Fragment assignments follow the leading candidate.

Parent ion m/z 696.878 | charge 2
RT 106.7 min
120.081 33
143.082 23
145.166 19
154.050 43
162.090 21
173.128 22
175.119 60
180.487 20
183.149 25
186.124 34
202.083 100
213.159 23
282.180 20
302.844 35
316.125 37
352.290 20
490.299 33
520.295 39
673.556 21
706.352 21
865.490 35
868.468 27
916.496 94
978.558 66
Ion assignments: 120.081 -> Imm-F | 175.119 -> y1 | 202.083 -> b2 | 213.159 -> int. VI | 316.125 -> b3 | 490.299 -> y4 | 865.490 -> y7 | 978.558 -> y8
Leading candidate: SNNVIIFDTTLR [0.99]
Molecular formula: C61H101N17O20
Calculated mass: 1391.7409 Da
Matched intensity: 44%
Backbone bonds with an ion: 6 of 11
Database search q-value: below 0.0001
Protein match: 2-isopropylmalate synthase (leuA, B4F194)
Protein positions: 2-13
Taxon: Proteus mirabilis
Residues the ladder does not order: S1-N2, I6-D8, T9-L11

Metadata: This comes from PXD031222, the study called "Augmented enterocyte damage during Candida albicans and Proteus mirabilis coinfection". The study's record names Candida albicans and Proteus mirabilis HI4320. The proteins were cleaved with trypsin. Measured on Q Exactive HF.